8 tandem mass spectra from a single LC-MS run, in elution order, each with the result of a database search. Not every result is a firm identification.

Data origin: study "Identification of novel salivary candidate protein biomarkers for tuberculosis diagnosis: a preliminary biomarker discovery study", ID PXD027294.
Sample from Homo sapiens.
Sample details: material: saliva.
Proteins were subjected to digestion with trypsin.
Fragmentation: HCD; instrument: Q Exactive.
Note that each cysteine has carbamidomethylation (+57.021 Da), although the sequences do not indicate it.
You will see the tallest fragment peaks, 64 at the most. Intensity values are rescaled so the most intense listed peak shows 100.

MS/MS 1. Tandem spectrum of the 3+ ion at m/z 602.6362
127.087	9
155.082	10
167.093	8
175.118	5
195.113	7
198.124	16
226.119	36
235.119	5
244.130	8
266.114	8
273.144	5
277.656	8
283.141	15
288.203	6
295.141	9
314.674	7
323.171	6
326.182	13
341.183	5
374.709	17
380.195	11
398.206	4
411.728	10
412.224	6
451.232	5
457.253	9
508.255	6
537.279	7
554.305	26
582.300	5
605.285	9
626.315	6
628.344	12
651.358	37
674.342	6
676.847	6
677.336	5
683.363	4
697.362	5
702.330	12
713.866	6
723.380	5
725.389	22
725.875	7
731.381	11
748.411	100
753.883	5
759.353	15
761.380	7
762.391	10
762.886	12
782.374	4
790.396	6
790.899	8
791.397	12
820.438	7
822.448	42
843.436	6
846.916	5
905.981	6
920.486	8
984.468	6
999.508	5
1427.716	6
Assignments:
mz,ion
175.118,y1 +R
451.232,y3 +EF
226.119,y3(2+)
651.358,y5 +SL
326.182,y5(2+)
748.411,y6 +P
374.709,y6(2+)
731.381,y6-NH3
537.279,y10-NH3(2+)
Candidates, best first:
  EYPQPVGEGVPSLEFR at M+2, toss-up

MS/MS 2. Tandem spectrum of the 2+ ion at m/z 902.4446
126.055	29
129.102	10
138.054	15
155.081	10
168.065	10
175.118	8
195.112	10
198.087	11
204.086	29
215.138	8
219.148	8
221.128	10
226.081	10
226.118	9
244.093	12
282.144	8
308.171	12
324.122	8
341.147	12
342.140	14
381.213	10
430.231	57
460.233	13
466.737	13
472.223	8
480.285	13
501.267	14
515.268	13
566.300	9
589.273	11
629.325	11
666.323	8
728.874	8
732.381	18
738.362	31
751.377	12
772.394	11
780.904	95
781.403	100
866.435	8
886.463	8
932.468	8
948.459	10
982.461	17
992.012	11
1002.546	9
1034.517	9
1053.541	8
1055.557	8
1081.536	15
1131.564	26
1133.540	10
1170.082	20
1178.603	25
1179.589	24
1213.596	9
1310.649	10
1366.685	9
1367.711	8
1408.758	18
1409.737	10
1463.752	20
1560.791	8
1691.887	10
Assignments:
mz,ion
430.231,y4
501.267,y5 +A
629.325,y6 +Q
982.461,y9 +TS[+27.9949]H
1081.536,y10 +V
1366.685,y13 +SVV
1463.752,y14 +P
732.381,y14(2+)
1560.791,y15 +P
780.904,y15(2+)
244.093,b2 +QD
341.147,b3 +P
129.102,y1-H2O
772.394,y15-NH3(2+)
226.081,b2-H2O
324.122,b3-NH3
226.118,APG internal
282.144,PPS internal
381.213,PPSV internal
480.285,PPSVV internal
781.403,y15(2+) iso1
Candidates, best first:
  QDPPSVVVTS[+27.9949]HQAPGEK, toss-up
  QDPPSVVVT[+27.9949]SHQAPGEK, long shot
The peaks do not settle the modification site.
Protein's organism: Homo sapiens

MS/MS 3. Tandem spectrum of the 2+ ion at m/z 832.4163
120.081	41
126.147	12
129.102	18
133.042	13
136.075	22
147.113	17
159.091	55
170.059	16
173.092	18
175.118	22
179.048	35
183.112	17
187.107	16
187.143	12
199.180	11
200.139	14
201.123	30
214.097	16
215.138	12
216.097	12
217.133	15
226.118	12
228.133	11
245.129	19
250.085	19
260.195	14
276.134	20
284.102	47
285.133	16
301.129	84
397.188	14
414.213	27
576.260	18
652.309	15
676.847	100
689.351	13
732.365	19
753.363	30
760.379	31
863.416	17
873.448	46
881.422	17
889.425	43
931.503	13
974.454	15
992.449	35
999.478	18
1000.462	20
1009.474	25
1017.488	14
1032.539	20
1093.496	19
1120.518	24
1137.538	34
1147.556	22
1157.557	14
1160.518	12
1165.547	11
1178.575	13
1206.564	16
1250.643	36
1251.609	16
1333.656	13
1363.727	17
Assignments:
mz,ion
147.113,y1 +K
652.309,y6
753.363,y7 +T
881.422,y8 +Q
1009.474,y9 +Q
1137.538,y10 +Q
301.129,b2 +WN
414.213,b3 +L
129.102,y1-H2O
863.416,y8-H2O
992.449,y9-NH3
1120.518,y10-NH3
284.102,b2-NH3
397.188,b3-NH3
159.091,imm. W
Candidates, best first:
  WNLLQQQTTTTS[+27.9949]SK, long shot
  WNLLQQQTTTTSS[+27.9949]K, long shot
  WNLLQQQTTT[+27.9949]TSSK, long shot
  WNLLQQQTTTT[+27.9949]SSK, long shot
The peaks do not settle the modification site.

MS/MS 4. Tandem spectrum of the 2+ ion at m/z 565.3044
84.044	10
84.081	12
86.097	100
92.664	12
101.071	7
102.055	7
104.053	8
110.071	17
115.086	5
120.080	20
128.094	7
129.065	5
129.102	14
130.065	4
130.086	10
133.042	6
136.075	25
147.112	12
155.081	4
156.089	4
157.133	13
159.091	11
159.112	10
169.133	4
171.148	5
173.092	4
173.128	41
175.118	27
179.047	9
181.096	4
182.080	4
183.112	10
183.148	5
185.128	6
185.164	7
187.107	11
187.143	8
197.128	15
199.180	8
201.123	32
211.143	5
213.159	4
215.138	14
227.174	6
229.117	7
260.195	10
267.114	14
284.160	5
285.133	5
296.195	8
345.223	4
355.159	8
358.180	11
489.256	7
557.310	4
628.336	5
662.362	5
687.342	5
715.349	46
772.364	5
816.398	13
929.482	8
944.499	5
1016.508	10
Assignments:
mz,ion
175.118,y1 +R
489.256,y3 +QW
715.349,y5 +PE
358.180,y5(2+)
816.398,y6 +T
929.482,y7 +L
1016.508,y8 +S
201.123,b2 +LS
183.112,b2-H2O
296.195,b3-H2O
173.128,a2
187.143,LT-CO internal
197.128,LT-H2O internal
215.138,LT internal
355.159,PEQ internal
84.044,imm. E-H2O
86.097,imm. L/I
101.071,imm. Q
102.055,imm. E
159.091,imm. W
Candidates, best first:
  LSLTPEQWR, near certain
Modified residues: none | Error: +1.3 ppm | Explained intensity: 53% | Protein's organism: Homo sapiens | Specificity: one end was not made by the enzyme | Order taken from the database: P5-E6, Q7-W8

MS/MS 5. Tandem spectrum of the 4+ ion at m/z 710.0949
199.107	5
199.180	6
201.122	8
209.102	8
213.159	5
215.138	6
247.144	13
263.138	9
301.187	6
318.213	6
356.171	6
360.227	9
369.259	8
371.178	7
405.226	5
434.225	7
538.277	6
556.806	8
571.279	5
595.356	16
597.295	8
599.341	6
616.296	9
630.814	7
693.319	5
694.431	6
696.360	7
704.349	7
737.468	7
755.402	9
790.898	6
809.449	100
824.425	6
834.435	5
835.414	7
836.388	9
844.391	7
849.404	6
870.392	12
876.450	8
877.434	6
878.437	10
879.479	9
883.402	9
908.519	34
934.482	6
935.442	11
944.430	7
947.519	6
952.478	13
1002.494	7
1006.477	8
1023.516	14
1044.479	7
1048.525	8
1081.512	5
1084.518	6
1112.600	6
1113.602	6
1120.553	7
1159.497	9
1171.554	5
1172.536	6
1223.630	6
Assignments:
mz,ion
318.213,y2 +K[+43.0058]K
213.159,b2 +LV
369.259,b3 +R
595.356,b5 +PE
694.431,b6 +V
809.449,b7 +D
405.226,b7(2+)
908.519,b8 +V
836.388,b14(2+)
301.187,y2-NH3
883.402,y14-NH3(2+)
356.171,AFH internal
Candidates, best first:
  LVRPEVDVM[+15.9949]CTAFHDNEETFLK[+43.0058]K, long shot

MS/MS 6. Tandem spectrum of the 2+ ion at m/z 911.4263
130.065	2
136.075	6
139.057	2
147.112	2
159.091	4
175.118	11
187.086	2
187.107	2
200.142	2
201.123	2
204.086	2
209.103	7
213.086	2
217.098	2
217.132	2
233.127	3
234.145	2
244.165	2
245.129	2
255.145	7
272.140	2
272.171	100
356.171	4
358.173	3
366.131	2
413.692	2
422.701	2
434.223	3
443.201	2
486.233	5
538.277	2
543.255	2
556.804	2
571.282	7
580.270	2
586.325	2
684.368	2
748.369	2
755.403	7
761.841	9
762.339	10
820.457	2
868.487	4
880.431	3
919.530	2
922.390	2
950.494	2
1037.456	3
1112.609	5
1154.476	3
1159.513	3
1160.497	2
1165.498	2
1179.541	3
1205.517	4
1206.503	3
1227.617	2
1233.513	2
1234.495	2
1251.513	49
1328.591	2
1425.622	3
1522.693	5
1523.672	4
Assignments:
mz,ion
175.118,y1 +R
272.171,y2 +P
1037.456,y9
1165.498,y10 +Q
1328.591,y11 +Y
1425.622,y12 +P
1522.693,y13 +P
761.841,y13(2+)
255.145,y2-NH3
187.107,SV internal
213.086,DP internal
358.173,PPY internal
486.233,PPYQ internal
543.255,PPYQG internal
136.075,imm. Y
159.091,imm. W
762.339,y13(2+) iso1
Candidates, best first:
  WIPPYQGYS[+27.9949]ESVDPR, toss-up
  WIPPYQGYSES[+27.9949]VDPR, toss-up
The peaks do not settle the modification site.
Protein's organism: Homo sapiens

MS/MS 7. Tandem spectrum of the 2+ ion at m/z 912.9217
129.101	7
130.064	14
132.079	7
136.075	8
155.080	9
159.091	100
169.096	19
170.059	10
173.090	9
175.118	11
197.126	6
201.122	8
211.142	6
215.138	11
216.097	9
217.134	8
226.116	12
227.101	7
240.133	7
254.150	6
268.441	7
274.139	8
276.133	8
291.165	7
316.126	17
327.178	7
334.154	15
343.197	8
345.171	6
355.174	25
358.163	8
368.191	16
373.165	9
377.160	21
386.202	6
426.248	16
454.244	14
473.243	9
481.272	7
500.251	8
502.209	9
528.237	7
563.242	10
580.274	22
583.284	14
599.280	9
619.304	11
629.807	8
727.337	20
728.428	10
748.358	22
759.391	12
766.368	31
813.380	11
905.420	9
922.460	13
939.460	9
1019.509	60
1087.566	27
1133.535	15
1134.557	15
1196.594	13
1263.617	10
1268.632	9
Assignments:
mz,ion
619.304,y5
766.368,y6 +F
922.460,y8 +GV
1019.509,y9 +P
377.160,b2 +[+43.0058]-FW
563.242,b3 +W
129.101,y1-H2O
386.202,y3-H2O
500.251,y4-H2O
748.358,y6-H2O
905.420,y8-NH3
254.150,PGV internal
368.191,NPGV internal
502.209,WWE internal
159.091,imm. W
Candidates, best first:
  [+43.0058]-FWWENPGVFTNEQK, toss-up

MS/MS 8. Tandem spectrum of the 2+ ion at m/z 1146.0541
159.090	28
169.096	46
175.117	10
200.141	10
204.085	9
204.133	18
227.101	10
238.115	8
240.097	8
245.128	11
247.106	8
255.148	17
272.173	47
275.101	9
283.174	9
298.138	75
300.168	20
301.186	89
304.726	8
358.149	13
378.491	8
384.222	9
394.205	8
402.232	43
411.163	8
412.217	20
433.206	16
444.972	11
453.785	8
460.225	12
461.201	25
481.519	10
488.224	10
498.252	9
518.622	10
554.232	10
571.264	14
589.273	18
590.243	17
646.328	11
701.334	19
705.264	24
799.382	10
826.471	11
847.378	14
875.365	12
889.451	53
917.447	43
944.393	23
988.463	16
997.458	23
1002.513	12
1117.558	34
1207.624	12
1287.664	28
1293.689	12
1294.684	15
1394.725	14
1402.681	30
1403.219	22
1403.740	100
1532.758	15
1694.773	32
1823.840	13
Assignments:
mz,ion
204.133,y2 +GK
301.186,y3 +P
402.232,y4 +T
889.451,y8
1117.558,y10 +S[+27.9949]L
1287.664,y12 +GL
1402.681,y13 +D
1823.840,y16 +EYE
300.168,b2 +WL
283.174,y3-H2O
384.222,y4-H2O
272.173,a2
298.138,PAE internal
461.201,PAEY internal
488.224,PFGW internal
589.273,PFGWT internal
590.243,PAEYE internal
705.264,PAEYED internal
159.090,imm. W
Candidates, best first:
  WLPAEYEDGLS[+27.9949]LPFGWTPGK, long shot